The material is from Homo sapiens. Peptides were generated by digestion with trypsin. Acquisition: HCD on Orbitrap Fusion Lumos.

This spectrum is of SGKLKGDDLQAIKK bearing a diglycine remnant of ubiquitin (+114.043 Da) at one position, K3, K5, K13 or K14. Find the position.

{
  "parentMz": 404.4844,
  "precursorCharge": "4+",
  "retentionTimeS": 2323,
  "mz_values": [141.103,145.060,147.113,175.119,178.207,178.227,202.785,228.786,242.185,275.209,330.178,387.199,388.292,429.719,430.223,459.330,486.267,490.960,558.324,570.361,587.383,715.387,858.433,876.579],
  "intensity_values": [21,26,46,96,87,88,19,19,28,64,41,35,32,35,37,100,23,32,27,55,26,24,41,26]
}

Position of the modification: K3. Written out: SGK[GG]LKGDDLQAIKK. The assignment to K3 agrees with b3 at 387.199 and y10++ at 558.324, while the assignment to K5 does not. Localization to K3 is in line with y2 at 275.209, b3 at 387.199 and y4 at 459.330; localization to K13 is not. The modification must be on K3, not on K14, to fit y1 at 147.113, y2 at 275.209 and y4 at 459.330.

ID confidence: secure, 98%
Fragment ions: 145.060 b2, 147.113 y1, 242.185 int. LK, 275.209 y2, 387.199 b3, 388.292 y3, 459.330 y4, 490.960 y12+++, 558.324 y10++, 570.361 y5-NH3, 587.383 y5